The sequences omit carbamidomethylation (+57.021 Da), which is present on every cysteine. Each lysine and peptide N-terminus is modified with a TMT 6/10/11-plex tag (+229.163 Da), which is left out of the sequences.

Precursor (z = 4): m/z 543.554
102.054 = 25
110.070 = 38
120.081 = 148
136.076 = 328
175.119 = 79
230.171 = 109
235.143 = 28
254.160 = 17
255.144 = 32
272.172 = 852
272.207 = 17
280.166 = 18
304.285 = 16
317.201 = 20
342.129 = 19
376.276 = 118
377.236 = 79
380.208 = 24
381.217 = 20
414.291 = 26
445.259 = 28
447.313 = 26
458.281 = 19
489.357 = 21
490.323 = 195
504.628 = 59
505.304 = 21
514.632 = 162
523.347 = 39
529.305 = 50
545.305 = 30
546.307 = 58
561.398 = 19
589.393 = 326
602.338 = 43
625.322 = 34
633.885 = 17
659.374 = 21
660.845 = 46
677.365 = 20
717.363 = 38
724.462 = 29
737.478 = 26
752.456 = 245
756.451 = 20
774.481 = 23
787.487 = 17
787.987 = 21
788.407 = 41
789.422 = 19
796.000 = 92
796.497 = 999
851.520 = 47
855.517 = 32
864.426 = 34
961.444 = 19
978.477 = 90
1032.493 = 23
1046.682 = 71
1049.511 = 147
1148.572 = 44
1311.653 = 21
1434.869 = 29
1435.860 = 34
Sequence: FLVYVANFDEKDPR
Reliability: 99%
Modified residues: only the fixed ones
Molecular formula: C96[13C]8H157N21[15N]2O27
Cleavages seen: 8 of 13
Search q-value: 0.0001
From protein: Rab GDP dissociation inhibitor beta (Gdi2, P50399)
Location: 143-156
Species: Rattus norvegicus
Neutral mass: 2170.187 Da
Residues the ladder does not order: N7-D12
Fragment ions:
102.054 = 25 E immonium
110.070 = 38 unassigned
120.081 = 148 F immonium
136.076 = 328 Y immonium
175.119 = 79 y1
230.171 = 109 cleaved tag
235.143 = 28 unassigned
254.160 = 17 y2-H2O
255.144 = 32 y2-NH3
272.172 = 852 y2
272.207 = 17 unassigned
280.166 = 18 unassigned
304.285 = 16 unassigned
317.201 = 20 unassigned
342.129 = 19 unassigned
376.276 = 118 unassigned
377.236 = 79 b1
380.208 = 24 unassigned
381.217 = 20 unassigned
414.291 = 26 unassigned
445.259 = 28 unassigned
447.313 = 26 unassigned
458.281 = 19 unassigned
489.357 = 21 unassigned
490.323 = 195 b2
504.628 = 59 unassigned
505.304 = 21 unassigned
514.632 = 162 unassigned
523.347 = 39 unassigned
529.305 = 50 unassigned
545.305 = 30 unassigned
546.307 = 58 unassigned
561.398 = 19 a3
589.393 = 326 b3
602.338 = 43 internal DEK
625.322 = 34 y8++
633.885 = 17 unassigned
659.374 = 21 unassigned
660.845 = 46 y9++
677.365 = 20 unassigned
717.363 = 38 internal DEKD
724.462 = 29 a4
737.478 = 26 unassigned
752.456 = 245 b4
756.451 = 20 unassigned
774.481 = 23 unassigned
787.487 = 17 unassigned
787.987 = 21 unassigned
788.407 = 41 unassigned
789.422 = 19 unassigned
796.000 = 92 unassigned
796.497 = 999 unassigned
851.520 = 47 b5
855.517 = 32 unassigned
864.426 = 34 unassigned
961.444 = 19 unassigned
978.477 = 90 unassigned
1032.493 = 23 unassigned
1046.682 = 71 unassigned
1049.511 = 147 unassigned
1148.572 = 44 unassigned
1311.653 = 21 unassigned
1434.869 = 29 unassigned
1435.860 = 34 unassigned

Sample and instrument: In terms of species, the sample is from Rattus norvegicus. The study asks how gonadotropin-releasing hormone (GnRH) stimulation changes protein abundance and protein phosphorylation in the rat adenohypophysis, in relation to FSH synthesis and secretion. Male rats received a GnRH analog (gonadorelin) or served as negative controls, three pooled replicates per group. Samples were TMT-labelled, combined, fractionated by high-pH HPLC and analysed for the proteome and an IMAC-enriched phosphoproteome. Sample conditions: material: adenohypophysis; multiplexed conditions: negative control and GnRH (gonadorelin) treated. Digested with trypsin. Which instrument and fragmentation? Q Exactive HF and HCD.